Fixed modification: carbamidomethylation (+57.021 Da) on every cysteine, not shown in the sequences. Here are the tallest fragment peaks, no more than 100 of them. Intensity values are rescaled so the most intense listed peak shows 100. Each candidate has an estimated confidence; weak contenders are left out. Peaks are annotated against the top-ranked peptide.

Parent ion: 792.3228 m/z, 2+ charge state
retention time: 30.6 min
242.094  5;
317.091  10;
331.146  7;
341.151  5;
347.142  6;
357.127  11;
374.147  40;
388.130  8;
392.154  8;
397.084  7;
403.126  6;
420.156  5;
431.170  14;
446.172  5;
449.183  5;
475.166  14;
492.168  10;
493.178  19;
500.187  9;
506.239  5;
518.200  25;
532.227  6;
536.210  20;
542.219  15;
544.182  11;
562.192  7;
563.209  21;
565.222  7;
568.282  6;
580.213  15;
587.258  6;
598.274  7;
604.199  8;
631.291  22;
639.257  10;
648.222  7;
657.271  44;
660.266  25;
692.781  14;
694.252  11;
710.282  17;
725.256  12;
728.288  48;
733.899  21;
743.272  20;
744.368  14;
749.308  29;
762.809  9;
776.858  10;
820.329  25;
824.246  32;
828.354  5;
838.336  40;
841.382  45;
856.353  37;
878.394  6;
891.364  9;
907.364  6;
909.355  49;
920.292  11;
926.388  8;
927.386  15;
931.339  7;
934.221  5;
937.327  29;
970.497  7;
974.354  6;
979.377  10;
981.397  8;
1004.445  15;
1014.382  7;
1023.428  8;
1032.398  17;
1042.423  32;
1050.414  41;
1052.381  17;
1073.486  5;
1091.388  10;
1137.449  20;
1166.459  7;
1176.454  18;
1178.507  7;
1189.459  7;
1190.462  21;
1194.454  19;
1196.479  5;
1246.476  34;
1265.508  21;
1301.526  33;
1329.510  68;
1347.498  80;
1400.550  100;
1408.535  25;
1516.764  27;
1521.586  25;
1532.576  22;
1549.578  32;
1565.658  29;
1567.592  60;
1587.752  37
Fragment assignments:
ion	m/z
y5	542.219
y7	728.288
y8	841.382
y9	1004.445
y11	1178.507
b5	493.178
b6	580.213
b7	743.272
b8	856.353
b9	927.386
b10	1042.423
b11	1189.459
b12	1246.476
y6-H2O	639.257
y7-H2O	710.282
b3-H2O	317.091
b4-H2O	388.130
b5-H2O	475.166
b6-H2O	562.192
b7-H2O	725.256
b8-H2O	838.336
b13-H2O	1329.510
b14-H2O	1400.550
a8	828.354
Call: CSSASSYLADM[Oxidation]GTAF 0.99
Mods: oxidation on M11; Precursor mass error: +1.9 ppm; Matched intensity: 32%; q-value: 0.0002; Observed mass: 1582.631 Da; Termini: one end was not made by the enzyme; Stretches of unproven order: C1-A4, T13-F15

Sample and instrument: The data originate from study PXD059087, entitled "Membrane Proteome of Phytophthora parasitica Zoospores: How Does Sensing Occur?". Taxon: Phytophthora nicotianae. Recorded for this sample: material: zoospore cell body membrane fraction; time: zoospore stage; medium: V8 liquid medium, then 2% water agar for 7 days, zoospores released in water; extract: membrane-enriched (Mem-PER), SDS-PAGE gel band in-gel tryptic digest. Proteolysis: trypsin. Instrument | timsTOF Pro.